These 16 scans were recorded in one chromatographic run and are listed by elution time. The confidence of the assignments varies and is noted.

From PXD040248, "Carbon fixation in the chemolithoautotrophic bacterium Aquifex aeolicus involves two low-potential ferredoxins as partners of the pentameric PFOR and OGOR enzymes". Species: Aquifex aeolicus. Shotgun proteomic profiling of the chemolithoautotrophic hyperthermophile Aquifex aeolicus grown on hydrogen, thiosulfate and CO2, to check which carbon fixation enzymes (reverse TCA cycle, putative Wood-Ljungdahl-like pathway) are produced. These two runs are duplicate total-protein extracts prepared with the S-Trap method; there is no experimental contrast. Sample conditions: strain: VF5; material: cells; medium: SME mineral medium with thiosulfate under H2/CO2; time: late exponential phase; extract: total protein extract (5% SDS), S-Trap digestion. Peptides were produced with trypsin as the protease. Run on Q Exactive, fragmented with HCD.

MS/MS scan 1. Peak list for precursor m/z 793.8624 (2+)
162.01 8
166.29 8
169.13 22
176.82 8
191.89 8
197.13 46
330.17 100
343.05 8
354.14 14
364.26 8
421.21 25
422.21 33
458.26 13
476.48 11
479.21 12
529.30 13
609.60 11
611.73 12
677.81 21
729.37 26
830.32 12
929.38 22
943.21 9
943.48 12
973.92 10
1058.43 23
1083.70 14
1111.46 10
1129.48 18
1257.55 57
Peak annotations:
| m/z | ion |
|---|---|
| 330.17 | y3 +PVD |
| 458.26 | y4 +K |
| 529.30 | y5 +A |
| 943.48 | y9 |
| 830.32 | b8 |
| 929.38 | b9 +V |
| 1058.43 | b10 +E |
| 1129.48 | b11 +A |
| 1257.55 | b12 +K |
| 677.81 | b13++ +P |
| 1111.46 | b11-H2O |
| 169.13 | PV-CO internal |
| 197.13 | PV internal |
Best candidate: (fo)-KDEGGEGEVEAKPVD, probability 0.60

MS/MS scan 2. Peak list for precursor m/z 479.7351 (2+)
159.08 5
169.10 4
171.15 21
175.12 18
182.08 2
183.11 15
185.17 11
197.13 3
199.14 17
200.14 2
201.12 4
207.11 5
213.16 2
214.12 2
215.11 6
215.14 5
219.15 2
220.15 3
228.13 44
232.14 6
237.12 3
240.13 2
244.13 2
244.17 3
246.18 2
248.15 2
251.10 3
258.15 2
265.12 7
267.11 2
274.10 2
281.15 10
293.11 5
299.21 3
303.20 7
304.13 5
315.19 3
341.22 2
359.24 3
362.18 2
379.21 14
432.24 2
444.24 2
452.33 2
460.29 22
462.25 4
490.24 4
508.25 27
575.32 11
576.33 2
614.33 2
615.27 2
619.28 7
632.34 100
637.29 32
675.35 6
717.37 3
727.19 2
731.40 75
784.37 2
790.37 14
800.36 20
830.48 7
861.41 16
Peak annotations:
| m/z | ion |
|---|---|
| 246.18 | y2 +VK |
| 303.20 | y3 +G |
| 432.24 | y4 +E |
| 675.35 | y6 +GW |
| 790.37 | y7 +D |
| 861.41 | y8 +A |
| 169.10 | b2 +PA |
Best candidate: PADGWEGVK, probability 0.85

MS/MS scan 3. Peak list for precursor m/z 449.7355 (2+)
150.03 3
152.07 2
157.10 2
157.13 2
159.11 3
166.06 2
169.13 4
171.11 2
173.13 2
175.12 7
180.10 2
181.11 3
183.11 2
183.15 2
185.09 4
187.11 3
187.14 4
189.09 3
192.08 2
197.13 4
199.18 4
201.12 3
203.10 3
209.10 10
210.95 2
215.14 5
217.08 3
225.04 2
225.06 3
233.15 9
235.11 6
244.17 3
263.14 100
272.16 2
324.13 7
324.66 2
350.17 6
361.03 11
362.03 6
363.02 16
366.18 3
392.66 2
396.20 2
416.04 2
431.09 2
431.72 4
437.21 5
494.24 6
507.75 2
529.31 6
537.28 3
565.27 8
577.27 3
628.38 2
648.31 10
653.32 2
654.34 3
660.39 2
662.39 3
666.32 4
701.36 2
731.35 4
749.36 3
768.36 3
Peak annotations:
| m/z | ion |
|---|---|
| 233.15 | y2 +TI |
| 209.10 | b2 +AH |
| 324.13 | b3 +D |
| 437.21 | b4 +L |
| 494.24 | b5 +G |
| 565.27 | b6 +A |
| 666.32 | b7 +T |
| 215.14 | y2-H2O |
| 648.31 | b7-H2O |
| 324.66 | b7-H2O++ |
| 749.36 | b8-H2O |
| 181.11 | a2 |
| 537.28 | a6 |
| 366.18 | HDL internal |
Best candidate: AHDLGATTI, probability 0.99

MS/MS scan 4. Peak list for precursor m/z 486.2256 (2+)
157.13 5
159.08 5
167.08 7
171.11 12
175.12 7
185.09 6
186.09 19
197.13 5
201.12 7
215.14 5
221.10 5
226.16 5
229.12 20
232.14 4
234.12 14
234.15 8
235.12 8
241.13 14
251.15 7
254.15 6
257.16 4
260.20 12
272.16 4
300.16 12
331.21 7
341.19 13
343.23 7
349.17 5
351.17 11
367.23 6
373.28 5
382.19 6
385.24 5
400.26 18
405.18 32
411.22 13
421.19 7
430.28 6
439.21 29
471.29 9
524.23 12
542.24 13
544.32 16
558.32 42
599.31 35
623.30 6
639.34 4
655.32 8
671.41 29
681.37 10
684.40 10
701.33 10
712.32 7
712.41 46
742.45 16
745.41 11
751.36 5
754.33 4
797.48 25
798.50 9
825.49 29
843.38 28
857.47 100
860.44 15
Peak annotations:
| m/z | ion |
|---|---|
| 221.10 | y2 +MA |
| 405.18 | y4 +PS |
| 542.24 | y5 +H |
| 655.32 | y6 +I |
| 843.38 | y8 +GM |
| 186.09 | b3 +GAG |
| 751.36 | b8 |
| 524.23 | y5-H2O |
Best candidate: GAGMIHPSMA, probability 0.90

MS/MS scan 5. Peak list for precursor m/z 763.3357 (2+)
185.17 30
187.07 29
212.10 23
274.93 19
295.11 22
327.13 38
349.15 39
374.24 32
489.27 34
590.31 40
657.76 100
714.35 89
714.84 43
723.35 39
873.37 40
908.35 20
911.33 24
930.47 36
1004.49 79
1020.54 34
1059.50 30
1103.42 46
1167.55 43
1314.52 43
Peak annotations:
| m/z | ion |
|---|---|
| 374.24 | y3 +NLK |
| 489.27 | y4 +N(deam) |
| 590.31 | y5 +T |
| 1004.49 | y9 |
| 1167.55 | y10 +Y |
Best candidate: GDGEYGEDITN(deam)NLK, probability 0.85

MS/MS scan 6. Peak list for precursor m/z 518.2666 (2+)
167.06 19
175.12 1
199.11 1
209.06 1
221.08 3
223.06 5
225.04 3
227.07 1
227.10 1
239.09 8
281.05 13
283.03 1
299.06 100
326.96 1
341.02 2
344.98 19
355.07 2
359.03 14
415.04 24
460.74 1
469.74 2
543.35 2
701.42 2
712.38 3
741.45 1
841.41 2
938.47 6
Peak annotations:
| m/z | ion |
|---|---|
| 175.12 | y1 +R |
| 712.38 | y6 |
| 841.41 | y7 +E |
| 938.47 | y8 +P |
| 469.74 | y8++ |
| 460.74 | y8-H2O++ |
Best candidate: PPETFAAFR, probability 0.85

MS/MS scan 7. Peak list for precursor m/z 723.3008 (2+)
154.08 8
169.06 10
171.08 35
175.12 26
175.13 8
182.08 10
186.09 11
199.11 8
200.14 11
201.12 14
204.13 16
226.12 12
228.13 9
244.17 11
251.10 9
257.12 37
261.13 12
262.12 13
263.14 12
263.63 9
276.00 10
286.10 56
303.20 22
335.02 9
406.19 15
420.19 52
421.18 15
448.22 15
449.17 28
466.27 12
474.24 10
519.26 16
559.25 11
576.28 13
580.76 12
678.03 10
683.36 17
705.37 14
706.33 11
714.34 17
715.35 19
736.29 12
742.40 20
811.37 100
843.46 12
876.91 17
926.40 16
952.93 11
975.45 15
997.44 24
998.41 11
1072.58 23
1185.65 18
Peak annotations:
| m/z | ion |
|---|---|
| 448.22 | y3 +WDK |
| 811.37 | y6 +PHE |
| 406.19 | y6++ |
| 926.40 | y7 +D |
| 997.44 | y8 +A |
| 580.76 | y9++ +Y |
| 171.08 | b2 +(fo)-AA |
| 286.10 | b3 +D |
| 449.17 | b4 +Y |
| 559.25 | y4-H2O |
Best candidate: (fo)-AADYADPHEWDK, probability 0.85

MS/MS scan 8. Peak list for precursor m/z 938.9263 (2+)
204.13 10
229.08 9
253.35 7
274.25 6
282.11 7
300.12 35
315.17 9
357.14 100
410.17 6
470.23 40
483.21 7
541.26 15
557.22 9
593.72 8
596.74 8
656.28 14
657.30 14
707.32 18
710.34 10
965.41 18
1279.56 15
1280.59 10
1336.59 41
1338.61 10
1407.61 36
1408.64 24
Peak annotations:
| m/z | ion |
|---|---|
| 204.13 | y2 +GK |
| 707.32 | y7 |
| 965.41 | y9 +EE |
| 1279.56 | y12 +SNI |
| 1336.59 | y13 +G |
| 1407.61 | y14 +A |
| 229.08 | b2 +(fo)-EA |
| 300.12 | b3 +A |
| 357.14 | b4 +G |
| 470.23 | b5 +L |
| 541.26 | b6 +A |
| 315.17 | y3-H2O |
| 282.11 | b3-H2O |
Best candidate: (fo)-EAAGLAGSNIEESTGEEGK, probability 0.90

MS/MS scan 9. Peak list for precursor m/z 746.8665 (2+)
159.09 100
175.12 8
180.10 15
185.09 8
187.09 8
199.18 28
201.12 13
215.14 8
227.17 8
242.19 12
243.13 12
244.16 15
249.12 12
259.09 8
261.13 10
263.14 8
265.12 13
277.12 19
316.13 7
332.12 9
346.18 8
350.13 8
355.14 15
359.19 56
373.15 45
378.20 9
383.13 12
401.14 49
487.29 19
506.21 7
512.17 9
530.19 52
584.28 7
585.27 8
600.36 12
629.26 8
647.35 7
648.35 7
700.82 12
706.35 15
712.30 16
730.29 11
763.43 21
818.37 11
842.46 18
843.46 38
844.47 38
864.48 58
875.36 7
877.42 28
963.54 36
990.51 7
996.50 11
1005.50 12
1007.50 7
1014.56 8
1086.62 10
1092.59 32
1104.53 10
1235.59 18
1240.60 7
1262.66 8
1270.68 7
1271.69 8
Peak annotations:
| m/z | ion |
|---|---|
| 359.19 | y3 +PDK |
| 487.29 | y4 +K |
| 600.36 | y5 +L |
| 763.43 | y6 +Y |
| 864.48 | y7 +T |
| 963.54 | y8 +V |
| 1092.59 | y9 +E |
| 401.14 | b3 +(fo)-EGW |
| 530.19 | b4 +E |
| 629.26 | b5 +V |
| 730.29 | b6 +T |
| 383.13 | b3-H2O |
| 512.17 | b4-H2O |
| 712.30 | b6-H2O |
| 875.36 | b7-H2O |
| 373.15 | a3 |
| 201.12 | VT internal |
| 242.19 | LK internal |
| 265.12 | TY internal |
| 378.20 | TYL internal |
| 159.09 | imm. W |
Best candidate: (fo)-EGWEVTYLKPDK, probability 0.85

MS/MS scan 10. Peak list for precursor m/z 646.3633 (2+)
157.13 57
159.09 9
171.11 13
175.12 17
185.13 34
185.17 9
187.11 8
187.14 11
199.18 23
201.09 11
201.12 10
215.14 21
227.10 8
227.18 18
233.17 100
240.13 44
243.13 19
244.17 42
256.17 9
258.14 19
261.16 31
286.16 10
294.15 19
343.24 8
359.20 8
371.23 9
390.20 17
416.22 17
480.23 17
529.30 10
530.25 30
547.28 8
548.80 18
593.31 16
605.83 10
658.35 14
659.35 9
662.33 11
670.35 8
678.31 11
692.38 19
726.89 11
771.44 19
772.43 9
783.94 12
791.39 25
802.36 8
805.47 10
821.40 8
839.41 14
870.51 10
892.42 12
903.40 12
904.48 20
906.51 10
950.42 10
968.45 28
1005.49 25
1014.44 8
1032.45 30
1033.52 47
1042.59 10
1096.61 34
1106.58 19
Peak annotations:
| m/z | ion |
|---|---|
| 294.15 | y2 +M(ox)K |
| 480.23 | y3 +W |
| 593.31 | y4 +L |
| 692.38 | y5 +V |
| 805.47 | y6 +I |
| 906.51 | y7 +T |
| 185.13 | b2 +AI |
| 256.17 | b3 +A |
| 1042.59 | y9-CH4SO |
| 157.13 | a2 |
| 159.09 | imm. W |
Best candidate: AIAETIVLWM(ox)K isolated at M+1, probability 0.95

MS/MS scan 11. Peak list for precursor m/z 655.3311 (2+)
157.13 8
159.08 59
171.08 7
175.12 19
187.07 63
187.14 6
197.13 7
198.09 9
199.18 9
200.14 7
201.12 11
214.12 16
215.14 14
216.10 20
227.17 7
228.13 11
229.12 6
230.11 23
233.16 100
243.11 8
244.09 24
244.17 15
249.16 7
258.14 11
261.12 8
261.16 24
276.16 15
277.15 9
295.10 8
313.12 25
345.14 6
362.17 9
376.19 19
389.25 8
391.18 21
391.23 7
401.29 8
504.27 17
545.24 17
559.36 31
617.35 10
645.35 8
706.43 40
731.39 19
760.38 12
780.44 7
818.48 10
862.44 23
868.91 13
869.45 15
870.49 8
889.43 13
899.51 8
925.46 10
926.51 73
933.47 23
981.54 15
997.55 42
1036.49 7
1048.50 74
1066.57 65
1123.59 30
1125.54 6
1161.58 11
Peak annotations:
| m/z | ion |
|---|---|
| 276.16 | y2 +EK |
| 391.18 | y3 +D |
| 504.27 | y4 +I |
| 617.35 | y5 +L |
| 731.39 | y6 +N |
| 933.47 | y8 +AM |
| 1048.50 | y9 +D |
| 1161.58 | y10 +L |
| 261.16 | b2 +FL |
| 376.19 | b3 +D |
| 258.14 | y2-H2O |
| 233.16 | a2 |
Best candidate: FLDAMNLIDEK isolated at M+1, probability 0.99

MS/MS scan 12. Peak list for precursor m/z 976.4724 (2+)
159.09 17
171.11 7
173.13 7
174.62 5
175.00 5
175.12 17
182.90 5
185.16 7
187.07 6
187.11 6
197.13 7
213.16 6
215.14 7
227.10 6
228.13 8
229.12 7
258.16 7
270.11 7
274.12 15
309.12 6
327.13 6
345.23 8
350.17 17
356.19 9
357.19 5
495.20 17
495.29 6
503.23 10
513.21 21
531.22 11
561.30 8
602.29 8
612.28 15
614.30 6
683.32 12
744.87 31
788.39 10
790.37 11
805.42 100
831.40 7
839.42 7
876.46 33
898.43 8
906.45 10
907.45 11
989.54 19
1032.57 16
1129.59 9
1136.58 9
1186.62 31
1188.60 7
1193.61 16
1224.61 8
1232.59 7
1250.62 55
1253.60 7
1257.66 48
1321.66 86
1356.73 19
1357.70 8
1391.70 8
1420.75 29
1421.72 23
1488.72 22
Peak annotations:
| m/z | ion |
|---|---|
| 175.12 | y1 +R |
| 345.23 | y3 +GL |
| 561.30 | y5 +SE |
| 805.42 | y7 +PF |
| 876.46 | y8 +A |
| 989.54 | y9 +L |
| 1136.58 | y10 +M(ox) |
| 1193.61 | y11 +G |
| 1250.62 | y12 +G |
| 1321.66 | y13 +A |
| 1420.75 | y14 +V |
| 187.07 | b2 +EG |
| 531.22 | b5 +ASW |
| 788.39 | y7-NH3 |
| 1186.62 | y12-CH4SO |
| 1232.59 | y12-H2O |
| 1257.66 | y13-CH4SO |
| 1356.73 | y14-CH4SO |
| 327.13 | b4-H2O |
| 513.21 | b5-H2O |
| 612.28 | b6-H2O |
| 683.32 | b7-H2O |
| 503.23 | a5 |
| 171.11 | VA internal |
| 228.13 | VAG internal |
| 274.12 | SW internal |
| 159.09 | imm. W |
Best candidate: EGASWVAGGM(ox)LAPFSEGLR isolated at M+1, probability 0.99

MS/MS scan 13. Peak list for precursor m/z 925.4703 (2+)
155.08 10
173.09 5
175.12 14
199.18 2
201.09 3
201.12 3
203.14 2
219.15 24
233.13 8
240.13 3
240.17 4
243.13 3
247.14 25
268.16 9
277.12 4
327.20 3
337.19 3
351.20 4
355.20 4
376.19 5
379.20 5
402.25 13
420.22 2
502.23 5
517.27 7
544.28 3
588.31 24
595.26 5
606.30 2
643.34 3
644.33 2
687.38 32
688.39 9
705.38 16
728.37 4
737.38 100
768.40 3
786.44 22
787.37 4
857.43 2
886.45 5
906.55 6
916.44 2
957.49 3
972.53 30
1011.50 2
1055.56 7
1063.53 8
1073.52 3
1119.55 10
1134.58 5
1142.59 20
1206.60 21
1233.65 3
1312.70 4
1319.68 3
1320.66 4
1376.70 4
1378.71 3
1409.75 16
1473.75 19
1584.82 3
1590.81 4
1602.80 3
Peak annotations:
| m/z | ion |
|---|---|
| 175.12 | y1 +R |
| 402.25 | y3 +NI |
| 517.27 | y4 +D |
| 588.31 | y5 +A |
| 687.38 | y6 +V |
| 786.44 | y7 +V |
| 972.53 | y8 +W |
| 1119.55 | y9 +M(ox) |
| 1206.60 | y10 +S |
| 1319.68 | y11 +L |
| 1376.70 | y12 +G |
| 1473.75 | y13 +P |
| 737.38 | y13++ |
| 1602.80 | y14 +E |
| 247.14 | b2 +VF |
| 376.19 | b3 +E |
| 643.34 | b6 +PGL |
| 1055.56 | y9-CH4SO |
| 1142.59 | y10-CH4SO |
| 1312.70 | y12-CH4SO |
| 1409.75 | y13-CH4SO |
| 705.38 | y13-CH4SO++ |
| 728.37 | y13-H2O++ |
| 219.15 | a2 |
| 155.08 | PG internal |
| 201.12 | LS internal |
| 268.16 | PGL internal |
| 277.12 | FE internal |
| 355.20 | PGLS internal |
| 502.23 | PGLSM(ox) internal |
Best candidate: VFEPGLSM(ox)WVVADNIR isolated at M+1, probability 0.99

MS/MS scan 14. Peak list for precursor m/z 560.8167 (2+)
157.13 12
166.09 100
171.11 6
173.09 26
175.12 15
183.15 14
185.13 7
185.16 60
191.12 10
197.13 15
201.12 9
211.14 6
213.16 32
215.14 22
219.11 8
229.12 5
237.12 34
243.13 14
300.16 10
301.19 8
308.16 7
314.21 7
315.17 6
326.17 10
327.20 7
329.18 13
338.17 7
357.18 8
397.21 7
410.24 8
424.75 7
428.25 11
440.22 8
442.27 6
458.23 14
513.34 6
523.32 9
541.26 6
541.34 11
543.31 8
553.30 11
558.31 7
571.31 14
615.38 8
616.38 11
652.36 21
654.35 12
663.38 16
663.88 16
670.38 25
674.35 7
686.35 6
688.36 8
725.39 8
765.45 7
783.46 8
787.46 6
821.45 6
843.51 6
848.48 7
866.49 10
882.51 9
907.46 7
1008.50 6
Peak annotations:
| m/z | ion |
|---|---|
| 166.09 | y1 +F |
| 237.12 | y2 +A |
| 338.17 | y3 +T |
| 213.16 | b2 +VL |
| 314.21 | b3 +T |
| 428.25 | b5 +GG |
| 541.34 | b6 +I |
| 670.38 | b7 +E |
| 783.46 | b8 +I |
| 219.11 | y2-H2O |
| 410.24 | b5-H2O |
| 523.32 | b6-H2O |
| 652.36 | b7-H2O |
| 765.45 | b8-H2O |
| 866.49 | b9-H2O |
| 185.16 | a2 |
| 513.34 | a6 |
| 171.11 | GI internal |
| 173.09 | TA internal |
| 197.13 | LT-H2O internal |
| 215.14 | LT internal |
| 243.13 | IE internal |
| 300.16 | GIE internal |
| 329.18 | LTGG internal |
| 357.18 | GGIE internal |
Best candidate: VLTGGIEITAF, probability 0.99

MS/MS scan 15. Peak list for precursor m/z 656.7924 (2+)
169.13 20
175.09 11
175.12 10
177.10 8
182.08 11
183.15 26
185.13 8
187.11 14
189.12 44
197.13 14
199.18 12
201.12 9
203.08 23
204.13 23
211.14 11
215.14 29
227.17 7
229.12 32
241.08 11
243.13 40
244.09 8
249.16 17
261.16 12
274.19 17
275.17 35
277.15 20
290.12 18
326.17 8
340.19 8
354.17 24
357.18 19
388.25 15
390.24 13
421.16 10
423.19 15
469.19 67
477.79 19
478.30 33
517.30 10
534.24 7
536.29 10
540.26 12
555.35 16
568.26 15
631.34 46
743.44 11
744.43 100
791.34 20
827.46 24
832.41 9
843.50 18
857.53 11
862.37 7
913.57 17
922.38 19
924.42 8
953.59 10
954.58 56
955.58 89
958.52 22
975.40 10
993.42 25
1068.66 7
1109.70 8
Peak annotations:
| m/z | ion |
|---|---|
| 189.12 | y2 +AV |
| 290.12 | b3 +TGM |
| 421.16 | b4 +M |
| 534.24 | b5 +I |
| 791.34 | b7 +EQ |
| 922.38 | b8 +M |
| 993.42 | b9 +A |
Best candidate: TGMMIEQMAMAV, probability 0.90

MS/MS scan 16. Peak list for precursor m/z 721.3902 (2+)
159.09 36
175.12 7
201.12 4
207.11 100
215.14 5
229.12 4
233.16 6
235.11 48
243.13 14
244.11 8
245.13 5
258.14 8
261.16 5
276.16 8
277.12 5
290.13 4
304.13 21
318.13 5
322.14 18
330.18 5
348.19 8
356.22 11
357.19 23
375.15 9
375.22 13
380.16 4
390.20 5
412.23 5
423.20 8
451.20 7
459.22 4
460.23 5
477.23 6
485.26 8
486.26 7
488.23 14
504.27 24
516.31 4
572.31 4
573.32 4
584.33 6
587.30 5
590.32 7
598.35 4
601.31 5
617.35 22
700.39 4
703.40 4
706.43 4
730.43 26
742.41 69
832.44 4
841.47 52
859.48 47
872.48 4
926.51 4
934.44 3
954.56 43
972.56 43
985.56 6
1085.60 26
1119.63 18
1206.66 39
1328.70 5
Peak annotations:
| m/z | ion |
|---|---|
| 276.16 | y2 +EK |
| 375.22 | y3 +V |
| 504.27 | y4 +E |
| 617.35 | y5 +I |
| 730.43 | y6 +L |
| 859.48 | y7 +E |
| 972.56 | y8 +L |
| 1119.63 | y9 +F |
| 1206.66 | y10 +S |
| 235.11 | b2 +AY |
| 322.14 | b3 +S |
| 258.14 | y2-H2O |
| 486.26 | y4-H2O |
| 304.13 | b3-H2O |
| 451.20 | b4-H2O |
| 207.11 | a2 |
| 201.12 | EV-CO internal |
| 215.14 | LE-CO internal |
| 229.12 | EV internal |
| 233.16 | FL-CO internal |
| 243.13 | LE internal |
| 261.16 | FL internal |
| 330.18 | SFL-H2O internal |
| 348.19 | SFL internal |
| 356.22 | LEL internal |
| 390.20 | FLE internal |
| 477.23 | SFLE internal |
| 485.26 | ELIE internal |
Best candidate: AYSFLELIEVEK isolated at M+1, probability 0.90